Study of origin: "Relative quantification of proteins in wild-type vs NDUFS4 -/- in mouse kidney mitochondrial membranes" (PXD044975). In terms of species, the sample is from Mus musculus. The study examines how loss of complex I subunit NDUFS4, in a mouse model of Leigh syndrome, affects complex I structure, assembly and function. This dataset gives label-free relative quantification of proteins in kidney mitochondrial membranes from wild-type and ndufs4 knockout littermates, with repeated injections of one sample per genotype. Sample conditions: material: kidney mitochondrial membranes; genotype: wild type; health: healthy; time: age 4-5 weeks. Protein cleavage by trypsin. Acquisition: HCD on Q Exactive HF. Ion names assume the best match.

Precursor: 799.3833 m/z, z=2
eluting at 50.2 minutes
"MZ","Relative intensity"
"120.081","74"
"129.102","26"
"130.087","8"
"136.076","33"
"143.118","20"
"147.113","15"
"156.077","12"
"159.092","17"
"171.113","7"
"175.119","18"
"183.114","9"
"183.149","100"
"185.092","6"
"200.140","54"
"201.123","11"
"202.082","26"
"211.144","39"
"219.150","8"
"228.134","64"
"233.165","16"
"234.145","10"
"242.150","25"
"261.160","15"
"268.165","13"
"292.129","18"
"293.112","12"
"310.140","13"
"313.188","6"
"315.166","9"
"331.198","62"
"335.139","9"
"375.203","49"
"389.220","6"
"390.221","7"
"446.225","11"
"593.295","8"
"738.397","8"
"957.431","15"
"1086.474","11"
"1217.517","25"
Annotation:
147.113: y1 +K
234.145: y2 +S
331.198: y3 +P
446.225: y4 +D
593.295: y5 +F
957.431: y8 +SNY
1086.474: y9 +E
1217.517: y10 +M
171.113: b2 +GL
268.165: b3 +P
129.102: y1-H2O
130.087: y1-NH3
313.188: y3-H2O
143.118: a2
120.081: imm F
136.076: imm Y
Top candidate: GLPIMESNYFDPSK
Confidence: near certain
Mods: none
Chemical formula: C72H108N16O23S
Mass error: +1.7 ppm
Share of listed intensity explained: 38%
Bonds covered: 10 of 13
Organism: Mus musculus
Neutral mass: 1596.752 Da
Residues the ladder does not order: G1-L2, S7-Y9